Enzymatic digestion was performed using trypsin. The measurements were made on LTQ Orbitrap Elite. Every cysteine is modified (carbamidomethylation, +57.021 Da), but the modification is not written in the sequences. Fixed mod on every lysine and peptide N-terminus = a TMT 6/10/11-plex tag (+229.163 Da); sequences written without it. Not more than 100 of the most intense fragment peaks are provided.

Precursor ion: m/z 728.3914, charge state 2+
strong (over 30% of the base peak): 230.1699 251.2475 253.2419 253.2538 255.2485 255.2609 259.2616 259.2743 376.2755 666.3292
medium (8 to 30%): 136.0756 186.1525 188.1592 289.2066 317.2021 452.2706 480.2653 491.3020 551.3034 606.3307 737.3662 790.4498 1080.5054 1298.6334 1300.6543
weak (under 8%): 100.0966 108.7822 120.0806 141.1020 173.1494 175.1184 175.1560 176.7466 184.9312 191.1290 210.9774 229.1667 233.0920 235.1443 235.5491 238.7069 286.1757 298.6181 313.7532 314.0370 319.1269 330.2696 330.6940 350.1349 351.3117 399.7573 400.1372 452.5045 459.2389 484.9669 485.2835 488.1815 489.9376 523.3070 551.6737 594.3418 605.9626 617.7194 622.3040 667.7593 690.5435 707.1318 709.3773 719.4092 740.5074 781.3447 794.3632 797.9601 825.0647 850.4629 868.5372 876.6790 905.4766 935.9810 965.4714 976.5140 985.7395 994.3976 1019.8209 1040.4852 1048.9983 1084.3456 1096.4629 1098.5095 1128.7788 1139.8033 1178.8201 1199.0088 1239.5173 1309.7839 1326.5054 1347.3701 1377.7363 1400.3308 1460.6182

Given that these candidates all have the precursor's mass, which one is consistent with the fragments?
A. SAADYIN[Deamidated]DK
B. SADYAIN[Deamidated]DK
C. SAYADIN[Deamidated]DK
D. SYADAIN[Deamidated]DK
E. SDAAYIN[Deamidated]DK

Select D (SYADAIN[Deamidated]DK). b and y ions matched to peaks: 9 for A, 11 for B, 11 for C, 14 for D and 9 for E.

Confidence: 99%
Fragment ions:
376.2755,y1
491.3020,y2
606.3307,y3
719.4092,y4
790.4498,y5
905.4766,y6
976.5140,y7
317.2021,b1
480.2653,b2
551.3034,b3
666.3292,b4
737.3662,b5
965.4714,b7
1080.5054,b8
289.2066,a1
452.2706,a2
523.3070,a3
350.1349,YAD internal
136.0756,immonium Y
230.1699,whole tag